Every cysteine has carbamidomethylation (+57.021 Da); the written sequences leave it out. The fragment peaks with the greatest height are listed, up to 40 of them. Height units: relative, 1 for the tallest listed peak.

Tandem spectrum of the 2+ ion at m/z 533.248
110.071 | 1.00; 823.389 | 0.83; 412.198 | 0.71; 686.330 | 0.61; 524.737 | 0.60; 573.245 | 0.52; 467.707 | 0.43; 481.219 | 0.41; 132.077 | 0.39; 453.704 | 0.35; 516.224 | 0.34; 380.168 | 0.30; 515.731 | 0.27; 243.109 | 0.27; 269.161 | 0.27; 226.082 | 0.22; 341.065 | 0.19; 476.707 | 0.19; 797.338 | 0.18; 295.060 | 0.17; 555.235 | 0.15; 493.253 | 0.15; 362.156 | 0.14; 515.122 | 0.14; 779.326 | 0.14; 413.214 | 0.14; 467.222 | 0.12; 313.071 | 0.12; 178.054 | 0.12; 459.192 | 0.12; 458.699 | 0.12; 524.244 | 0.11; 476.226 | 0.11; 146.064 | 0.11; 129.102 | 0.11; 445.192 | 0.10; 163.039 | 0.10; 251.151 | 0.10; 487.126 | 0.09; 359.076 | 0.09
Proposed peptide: NQHLCGSHL, firm
Theoretical neutral mass: 1064.4822 Da
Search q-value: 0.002
Neutral mass: 1064.481 Da
Interpreted peaks: 269.16 y(2) | 413.21 y(4) | 573.25 y(5) | 686.33 y(6) | 823.39 y(7) | 412.20 y(7)(2+) | 476.23 y(8)(2+) | 243.11 b(2) | 380.17 b(3) | 493.25 b(4) | 797.34 b(7) | 467.71 b(8)(2+) | 251.15 y(2)-18 | 555.24 y(5)-18 | 467.22 y(8)-18(2+) | 226.08 b(2)-17 | 362.16 b(3)-18 | 779.33 b(7)-18 | 458.70 b(8)-18(2+) | 459.19 b(8)-17(2+) | 524.24 precursor-18(2+) | 524.74 precursor-17(2+) | 110.07 imm(H)

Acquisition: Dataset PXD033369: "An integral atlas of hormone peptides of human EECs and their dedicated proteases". In terms of species, the sample is from Homo sapiens. The sample: genotype: CPE knockout. Prep note: protease digestion skipped. Instrument = Orbitrap Exploris 480.